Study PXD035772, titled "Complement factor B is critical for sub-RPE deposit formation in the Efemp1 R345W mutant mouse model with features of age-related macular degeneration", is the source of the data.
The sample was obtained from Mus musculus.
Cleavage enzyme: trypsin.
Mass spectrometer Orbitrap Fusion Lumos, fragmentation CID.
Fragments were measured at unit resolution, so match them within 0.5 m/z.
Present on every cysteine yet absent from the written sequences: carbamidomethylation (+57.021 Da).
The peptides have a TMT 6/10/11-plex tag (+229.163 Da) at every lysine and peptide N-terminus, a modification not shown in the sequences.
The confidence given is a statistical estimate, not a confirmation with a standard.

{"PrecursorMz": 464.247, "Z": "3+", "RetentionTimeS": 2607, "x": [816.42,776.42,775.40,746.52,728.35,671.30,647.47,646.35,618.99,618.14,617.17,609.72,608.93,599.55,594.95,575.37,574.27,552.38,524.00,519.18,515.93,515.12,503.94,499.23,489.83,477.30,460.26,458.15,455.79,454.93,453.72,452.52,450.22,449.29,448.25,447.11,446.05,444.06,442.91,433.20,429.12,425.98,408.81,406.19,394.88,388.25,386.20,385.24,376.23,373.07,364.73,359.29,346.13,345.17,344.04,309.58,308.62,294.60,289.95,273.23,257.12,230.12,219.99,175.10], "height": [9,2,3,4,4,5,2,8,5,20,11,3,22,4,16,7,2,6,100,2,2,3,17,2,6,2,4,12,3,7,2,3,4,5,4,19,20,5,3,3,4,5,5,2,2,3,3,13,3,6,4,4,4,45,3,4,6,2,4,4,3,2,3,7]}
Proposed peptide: DDREAW[+3.9949]PLR
Estimated confidence: 0.90
Modifications: oxidation to kynurenine on W6 | Matched intensity: 48% | Organism: Mus musculus | Measured neutral mass: 1389.719 Da
Matched peaks: 175.10: y1 | 345.17: b1 | 385.24: y3 | 386.20: y3 M+1 | 388.25: y6^2+ | 460.26: b2 | 503.94: b6^2+ | 524.00: y8^2+ | 575.37: y4 | 608.93: b8^2+ | 646.35: y5 | 647.47: y5 M+1 | 775.40: y6 | 816.42: b5